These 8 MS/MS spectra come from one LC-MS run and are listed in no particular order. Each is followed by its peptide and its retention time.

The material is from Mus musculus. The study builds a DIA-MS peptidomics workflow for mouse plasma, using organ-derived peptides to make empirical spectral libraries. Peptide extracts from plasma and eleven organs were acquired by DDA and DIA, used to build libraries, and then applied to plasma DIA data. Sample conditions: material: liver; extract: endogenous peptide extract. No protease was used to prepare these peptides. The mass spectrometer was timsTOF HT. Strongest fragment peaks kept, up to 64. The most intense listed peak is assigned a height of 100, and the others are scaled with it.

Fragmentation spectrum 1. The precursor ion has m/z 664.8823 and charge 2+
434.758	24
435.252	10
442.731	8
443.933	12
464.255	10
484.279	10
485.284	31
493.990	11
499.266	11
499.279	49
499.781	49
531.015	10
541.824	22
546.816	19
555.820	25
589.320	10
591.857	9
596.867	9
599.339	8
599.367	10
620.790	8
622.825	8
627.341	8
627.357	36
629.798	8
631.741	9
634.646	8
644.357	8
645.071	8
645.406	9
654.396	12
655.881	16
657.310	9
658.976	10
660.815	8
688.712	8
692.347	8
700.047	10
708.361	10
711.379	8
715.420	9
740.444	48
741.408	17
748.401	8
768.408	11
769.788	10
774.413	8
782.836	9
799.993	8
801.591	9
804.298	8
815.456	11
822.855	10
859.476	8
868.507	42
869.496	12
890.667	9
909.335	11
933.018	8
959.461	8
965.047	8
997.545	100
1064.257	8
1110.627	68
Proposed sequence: GSLARAALQELLS
Match probability: 0.99
Labelled peaks:
434.758	24	b9(2+)
435.252	10	unknown
442.731	8	unknown
443.933	12	unknown
464.255	10	unknown
484.279	10	internal LQEL
485.284	31	b5
493.990	11	unknown
499.266	11	unknown
499.279	49	b10(2+)
499.781	49	b10(2+) isotope
531.015	10	unknown
541.824	22	unknown
546.816	19	b11-18(2+)
555.820	25	b11(2+)
589.320	10	y5
591.857	9	unknown
596.867	9	unknown
599.339	8	unknown
599.367	10	a7
620.790	8	unknown
622.825	8	unknown
627.341	8	unknown
627.357	36	b7
629.798	8	unknown
631.741	9	unknown
634.646	8	unknown
644.357	8	unknown
645.071	8	unknown
645.406	9	unknown
654.396	12	unknown
655.881	16	precursor-18(2+)
657.310	9	unknown
658.976	10	unknown
660.815	8	unknown
688.712	8	unknown
692.347	8	unknown
700.047	10	unknown
708.361	10	unknown
711.379	8	unknown
715.420	9	unknown
740.444	48	b8
741.408	17	unknown
748.401	8	unknown
768.408	11	unknown
769.788	10	unknown
774.413	8	unknown
782.836	9	unknown
799.993	8	unknown
801.591	9	unknown
804.298	8	unknown
815.456	11	unknown
822.855	10	unknown
859.476	8	unknown
868.507	42	b9
869.496	12	unknown
890.667	9	unknown
909.335	11	unknown
933.018	8	unknown
959.461	8	unknown
965.047	8	unknown
997.545	100	b10
1064.257	8	unknown
1110.627	68	b11
RT: 41.0 min

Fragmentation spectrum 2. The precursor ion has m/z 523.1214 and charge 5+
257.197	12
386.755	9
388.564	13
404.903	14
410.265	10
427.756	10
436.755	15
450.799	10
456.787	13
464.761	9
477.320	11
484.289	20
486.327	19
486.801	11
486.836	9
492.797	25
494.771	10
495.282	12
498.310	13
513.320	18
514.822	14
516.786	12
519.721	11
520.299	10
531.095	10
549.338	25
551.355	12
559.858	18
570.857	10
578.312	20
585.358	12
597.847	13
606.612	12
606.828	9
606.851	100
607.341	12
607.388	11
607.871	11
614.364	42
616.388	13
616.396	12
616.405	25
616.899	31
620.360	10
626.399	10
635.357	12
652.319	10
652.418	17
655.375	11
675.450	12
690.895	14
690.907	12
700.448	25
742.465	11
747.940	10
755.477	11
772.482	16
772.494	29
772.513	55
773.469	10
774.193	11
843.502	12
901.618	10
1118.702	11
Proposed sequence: SVRGLTKELIDPALFAKPSKGKKK
Match probability: 0.99
Labelled peaks:
257.197	12	y2-18
386.755	9	y7(2+)
388.564	13	unknown
404.903	14	b11(3+)
410.265	10	unknown
427.756	10	unknown
436.755	15	unknown
450.799	10	y8(2+)
456.787	13	unknown
464.761	9	unknown
477.320	11	y9-18(2+)
484.289	20	b9-17(2+)
486.327	19	y9(2+)
486.801	11	unknown
486.836	9	unknown
492.797	25	b9(2+)
494.771	10	unknown
495.282	12	unknown
498.310	13	unknown
513.320	18	b5
514.822	14	unknown
516.786	12	unknown
519.721	11	precursor-17(5+)
520.299	10	unknown
531.095	10	unknown
549.338	25	b10(2+)
551.355	12	unknown
559.858	18	y10(2+)
570.857	10	unknown
578.312	20	unknown
585.358	12	unknown
597.847	13	b11-18(2+)
606.612	12	unknown
606.828	9	unknown
606.851	100	b11(2+)
607.341	12	unknown
607.388	11	y11-18(2+)
607.871	11	unknown
614.364	42	b6
616.388	13	unknown
616.396	12	y11(2+)
616.405	25	unknown
616.899	31	unknown
620.360	10	unknown
626.399	10	internal PSKGKK
635.357	12	unknown
652.319	10	unknown
652.418	17	unknown
655.375	11	b12(2+)
675.450	12	y6
690.895	14	b13(2+)
690.907	12	unknown
700.448	25	y13(2+)
742.465	11	b7
747.940	10	unknown
755.477	11	y7-17
772.482	16	unknown
772.494	29	unknown
772.513	55	y7
773.469	10	unknown
774.193	11	unknown
843.502	12	unknown
901.618	10	unknown
1118.702	11	y10
RT: 24.2 min

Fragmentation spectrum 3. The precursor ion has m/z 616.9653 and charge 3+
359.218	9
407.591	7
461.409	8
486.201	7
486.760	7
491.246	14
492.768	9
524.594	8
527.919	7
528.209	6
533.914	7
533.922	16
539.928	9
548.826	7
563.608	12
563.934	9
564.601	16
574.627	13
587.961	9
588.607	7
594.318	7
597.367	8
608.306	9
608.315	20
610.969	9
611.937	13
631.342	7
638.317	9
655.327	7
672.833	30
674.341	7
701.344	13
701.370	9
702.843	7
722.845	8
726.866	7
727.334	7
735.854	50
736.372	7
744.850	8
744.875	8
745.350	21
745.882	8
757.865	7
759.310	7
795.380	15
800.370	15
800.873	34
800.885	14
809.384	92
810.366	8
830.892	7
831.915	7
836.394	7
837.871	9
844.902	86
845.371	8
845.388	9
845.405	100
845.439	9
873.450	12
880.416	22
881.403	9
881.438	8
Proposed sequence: FHKAFLEVNEEGSEAAA
Match probability: 0.99
Labelled peaks:
359.218	9	unknown
407.591	7	unknown
461.409	8	unknown
486.201	7	unknown
486.760	7	b8(2+)
491.246	14	unknown
492.768	9	unknown
524.594	8	unknown
527.919	7	unknown
528.209	6	unknown
533.914	7	unknown
533.922	16	unknown
539.928	9	unknown
548.826	7	unknown
563.608	12	unknown
563.934	9	unknown
564.601	16	unknown
574.627	13	unknown
587.961	9	unknown
588.607	7	unknown
594.318	7	unknown
597.367	8	unknown
608.306	9	unknown
608.315	20	b10(2+)
610.969	9	precursor-18(3+)
611.937	13	unknown
631.342	7	b5
638.317	9	unknown
655.327	7	unknown
672.833	30	b11(2+)
674.341	7	unknown
701.344	13	b12(2+)
701.370	9	unknown
702.843	7	unknown
722.845	8	unknown
726.866	7	unknown
727.334	7	unknown
735.854	50	b13-18(2+)
736.372	7	unknown
744.850	8	b13(2+)
744.875	8	unknown
745.350	21	unknown
745.882	8	unknown
757.865	7	unknown
759.310	7	unknown
795.380	15	unknown
800.370	15	b14-18(2+)
800.873	34	b14-17(2+)
800.885	14	unknown
809.384	92	b14(2+)
810.366	8	unknown
830.892	7	unknown
831.915	7	unknown
836.394	7	b15-17(2+)
837.871	9	unknown
844.902	86	b15(2+)
845.371	8	unknown
845.388	9	unknown
845.405	100	b15(2+) isotope
845.439	9	unknown
873.450	12	b7
880.416	22	b16(2+)
881.403	9	unknown
881.438	8	unknown
RT: 21.5 min

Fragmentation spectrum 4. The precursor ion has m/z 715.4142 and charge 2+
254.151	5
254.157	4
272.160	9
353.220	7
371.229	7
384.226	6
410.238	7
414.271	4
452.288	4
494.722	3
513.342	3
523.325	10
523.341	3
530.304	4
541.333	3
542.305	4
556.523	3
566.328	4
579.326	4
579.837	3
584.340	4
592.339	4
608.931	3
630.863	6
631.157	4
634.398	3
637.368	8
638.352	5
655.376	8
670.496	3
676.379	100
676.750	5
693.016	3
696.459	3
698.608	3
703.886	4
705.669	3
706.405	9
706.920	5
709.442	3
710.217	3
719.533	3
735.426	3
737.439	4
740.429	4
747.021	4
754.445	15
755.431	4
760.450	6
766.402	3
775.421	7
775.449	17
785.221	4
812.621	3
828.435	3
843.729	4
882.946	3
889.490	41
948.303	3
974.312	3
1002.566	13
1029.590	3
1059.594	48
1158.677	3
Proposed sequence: VATVGLNVPASVRF
Match probability: 0.99
Labelled peaks:
254.151	5	b3-18
254.157	4	unknown
272.160	9	b3
353.220	7	b4-18
371.229	7	b4
384.226	6	internal VGLN
410.238	7	b5-18
414.271	4	unknown
452.288	4	unknown
494.722	3	unknown
513.342	3	a6
523.325	10	b6-18
523.341	3	unknown
530.304	4	y10(2+)
541.333	3	b6
542.305	4	unknown
556.523	3	unknown
566.328	4	unknown
579.326	4	y5
579.837	3	y11(2+)
584.340	4	unknown
592.339	4	unknown
608.931	3	unknown
630.863	6	unknown
631.157	4	unknown
634.398	3	unknown
637.368	8	b7-18
638.352	5	b7-17
655.376	8	b7
670.496	3	unknown
676.379	100	y6
676.750	5	unknown
693.016	3	unknown
696.459	3	unknown
698.608	3	unknown
703.886	4	unknown
705.669	3	unknown
706.405	9	precursor-18(2+)
706.920	5	unknown
709.442	3	unknown
710.217	3	unknown
719.533	3	unknown
735.426	3	unknown
737.439	4	unknown
740.429	4	unknown
747.021	4	unknown
754.445	15	b8
755.431	4	unknown
760.450	6	unknown
766.402	3	unknown
775.421	7	unknown
775.449	17	y7
785.221	4	unknown
812.621	3	unknown
828.435	3	unknown
843.729	4	unknown
882.946	3	unknown
889.490	41	y8
948.303	3	unknown
974.312	3	unknown
1002.566	13	y9
1029.590	3	unknown
1059.594	48	y10
1158.677	3	y11
RT: 39.1 min

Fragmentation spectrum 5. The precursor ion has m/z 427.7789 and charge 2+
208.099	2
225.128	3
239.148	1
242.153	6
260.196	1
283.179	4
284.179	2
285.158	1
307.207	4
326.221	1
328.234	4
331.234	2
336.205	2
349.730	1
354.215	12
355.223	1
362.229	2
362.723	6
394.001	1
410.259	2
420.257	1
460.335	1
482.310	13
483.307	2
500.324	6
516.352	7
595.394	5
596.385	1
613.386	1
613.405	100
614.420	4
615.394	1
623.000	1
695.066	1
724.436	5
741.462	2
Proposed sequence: LQPGKAKL
Match probability: 0.99
Labelled peaks:
208.099	2	unknown
225.128	3	unknown
239.148	1	unknown
242.153	6	b2
260.196	1	y2
283.179	4	internal PGK
284.179	2	unknown
285.158	1	unknown
307.207	4	y6(2+)
326.221	1	unknown
328.234	4	internal KAK
331.234	2	y3
336.205	2	unknown
349.730	1	unknown
354.215	12	internal PGKA
355.223	1	unknown
362.229	2	b7(2+)
362.723	6	y7-17(2+)
394.001	1	unknown
410.259	2	unknown
420.257	1	unknown
460.335	1	unknown
482.310	13	internal PGKAK
483.307	2	unknown
500.324	6	unknown
516.352	7	y5
595.394	5	unknown
596.385	1	y6-17
613.386	1	unknown
613.405	100	y6
614.420	4	unknown
615.394	1	unknown
623.000	1	unknown
695.066	1	unknown
724.436	5	y7-17
741.462	2	y7
RT: 8.7 min

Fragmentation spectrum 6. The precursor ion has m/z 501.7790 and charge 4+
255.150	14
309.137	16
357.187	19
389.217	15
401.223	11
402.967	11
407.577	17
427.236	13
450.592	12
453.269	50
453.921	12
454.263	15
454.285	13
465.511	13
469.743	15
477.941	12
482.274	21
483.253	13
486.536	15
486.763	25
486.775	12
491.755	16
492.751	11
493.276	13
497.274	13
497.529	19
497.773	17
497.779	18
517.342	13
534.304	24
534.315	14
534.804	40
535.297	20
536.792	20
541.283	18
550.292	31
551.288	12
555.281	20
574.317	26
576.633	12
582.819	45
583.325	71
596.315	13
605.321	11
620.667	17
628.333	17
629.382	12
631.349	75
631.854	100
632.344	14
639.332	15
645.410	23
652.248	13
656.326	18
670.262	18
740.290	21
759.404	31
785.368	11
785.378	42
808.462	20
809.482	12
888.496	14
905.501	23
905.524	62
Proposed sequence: EARPTTEKSVPYQRTLK
Match probability: 0.99
Labelled peaks:
255.150	14	unknown
309.137	16	unknown
357.187	19	b3
389.217	15	unknown
401.223	11	unknown
402.967	11	unknown
407.577	17	unknown
427.236	13	unknown
450.592	12	unknown
453.269	50	y7(2+)
453.921	12	unknown
454.263	15	unknown
454.285	13	unknown
465.511	13	unknown
469.743	15	unknown
477.941	12	unknown
482.274	21	unknown
483.253	13	unknown
486.536	15	unknown
486.763	25	unknown
486.775	12	unknown
491.755	16	b9-18(2+)
492.751	11	unknown
493.276	13	unknown
497.274	13	precursor-18(4+)
497.529	19	precursor-17(4+)
497.773	17	unknown
497.779	18	precursor-17(4+) isotope
517.342	13	y4
534.304	24	unknown
534.315	14	unknown
534.804	40	unknown
535.297	20	unknown
536.792	20	unknown
541.283	18	b10-18(2+)
550.292	31	b10(2+)
551.288	12	unknown
555.281	20	b5
574.317	26	unknown
576.633	12	unknown
582.819	45	unknown
583.325	71	unknown
596.315	13	unknown
605.321	11	unknown
620.667	17	unknown
628.333	17	unknown
629.382	12	unknown
631.349	75	unknown
631.854	100	unknown
632.344	14	unknown
639.332	15	unknown
645.410	23	y5
652.248	13	unknown
656.326	18	b6
670.262	18	unknown
740.290	21	unknown
759.404	31	unknown
785.368	11	unknown
785.378	42	b7
808.462	20	y6
809.482	12	unknown
888.496	14	y7-17
905.501	23	unknown
905.524	62	y7
RT: 9.1 min

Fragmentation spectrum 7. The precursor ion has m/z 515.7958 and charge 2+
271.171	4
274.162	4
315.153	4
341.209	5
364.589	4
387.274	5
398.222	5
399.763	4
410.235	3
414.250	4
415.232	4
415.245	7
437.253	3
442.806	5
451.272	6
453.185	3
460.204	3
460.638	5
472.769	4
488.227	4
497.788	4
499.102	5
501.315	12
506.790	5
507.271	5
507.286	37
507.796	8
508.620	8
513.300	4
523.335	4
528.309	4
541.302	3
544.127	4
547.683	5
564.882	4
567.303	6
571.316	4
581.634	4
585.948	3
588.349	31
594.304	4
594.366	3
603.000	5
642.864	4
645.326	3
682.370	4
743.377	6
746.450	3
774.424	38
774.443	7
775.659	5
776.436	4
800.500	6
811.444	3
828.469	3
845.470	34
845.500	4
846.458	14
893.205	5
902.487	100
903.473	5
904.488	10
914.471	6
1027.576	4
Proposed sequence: KGAWSNVLR
Match probability: 0.99
Labelled peaks:
271.171	4	y2-17
274.162	4	unknown
315.153	4	unknown
341.209	5	unknown
364.589	4	unknown
387.274	5	y3
398.222	5	unknown
399.763	4	unknown
410.235	3	unknown
414.250	4	unknown
415.232	4	unknown
415.245	7	unknown
437.253	3	unknown
442.806	5	unknown
451.272	6	unknown
453.185	3	unknown
460.204	3	unknown
460.638	5	unknown
472.769	4	unknown
488.227	4	unknown
497.788	4	unknown
499.102	5	unknown
501.315	12	y4
506.790	5	precursor-18(2+)
507.271	5	unknown
507.286	37	precursor-17(2+)
507.796	8	unknown
508.620	8	unknown
513.300	4	unknown
523.335	4	unknown
528.309	4	unknown
541.302	3	unknown
544.127	4	unknown
547.683	5	unknown
564.882	4	unknown
567.303	6	unknown
571.316	4	y5-17
581.634	4	unknown
585.948	3	unknown
588.349	31	y5
594.304	4	unknown
594.366	3	unknown
603.000	5	unknown
642.864	4	unknown
645.326	3	unknown
682.370	4	unknown
743.377	6	b7
746.450	3	unknown
774.424	38	y6
774.443	7	unknown
775.659	5	unknown
776.436	4	unknown
800.500	6	unknown
811.444	3	unknown
828.469	3	unknown
845.470	34	y7
845.500	4	unknown
846.458	14	unknown
893.205	5	unknown
902.487	100	y8
903.473	5	unknown
904.488	10	unknown
914.471	6	unknown
1027.576	4	unknown
RT: 17.1 min

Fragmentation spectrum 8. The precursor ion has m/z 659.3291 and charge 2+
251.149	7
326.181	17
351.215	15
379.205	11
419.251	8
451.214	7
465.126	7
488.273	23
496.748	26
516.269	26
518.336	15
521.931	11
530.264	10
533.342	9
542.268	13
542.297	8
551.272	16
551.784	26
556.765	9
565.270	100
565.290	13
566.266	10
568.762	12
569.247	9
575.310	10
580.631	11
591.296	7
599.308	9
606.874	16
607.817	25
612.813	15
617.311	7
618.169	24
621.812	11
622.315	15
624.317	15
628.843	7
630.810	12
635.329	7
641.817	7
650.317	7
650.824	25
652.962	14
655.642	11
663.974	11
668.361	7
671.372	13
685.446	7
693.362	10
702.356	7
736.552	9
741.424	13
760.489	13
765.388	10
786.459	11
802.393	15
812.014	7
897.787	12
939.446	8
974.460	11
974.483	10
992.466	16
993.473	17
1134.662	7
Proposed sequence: ALGHHTPFMHLG
Match probability: 0.99
Labelled peaks:
251.149	7	unknown
326.181	17	y3
351.215	15	a4
379.205	11	b4
419.251	8	unknown
451.214	7	unknown
465.126	7	unknown
488.273	23	a5
496.748	26	b9(2+)
516.269	26	b5
518.336	15	unknown
521.931	11	unknown
530.264	10	unknown
533.342	9	unknown
542.268	13	unknown
542.297	8	unknown
551.272	16	unknown
551.784	26	unknown
556.765	9	unknown
565.270	100	b10(2+)
565.290	13	unknown
566.266	10	unknown
568.762	12	unknown
569.247	9	unknown
575.310	10	unknown
580.631	11	unknown
591.296	7	unknown
599.308	9	b6-18
606.874	16	unknown
607.817	25	unknown
612.813	15	b11-18(2+)
617.311	7	b6
618.169	24	unknown
621.812	11	b11(2+)
622.315	15	b11(2+) isotope
624.317	15	unknown
628.843	7	unknown
630.810	12	unknown
635.329	7	unknown
641.817	7	unknown
650.317	7	precursor-18(2+)
650.824	25	precursor-17(2+)
652.962	14	unknown
655.642	11	unknown
663.974	11	unknown
668.361	7	unknown
671.372	13	unknown
685.446	7	unknown
693.362	10	unknown
702.356	7	unknown
736.552	9	unknown
741.424	13	unknown
760.489	13	unknown
765.388	10	unknown
786.459	11	unknown
802.393	15	y7
812.014	7	unknown
897.787	12	unknown
939.446	8	y8
974.460	11	b9-18
974.483	10	unknown
992.466	16	b9
993.473	17	b9 isotope
1134.662	7	unknown
RT: 18.9 min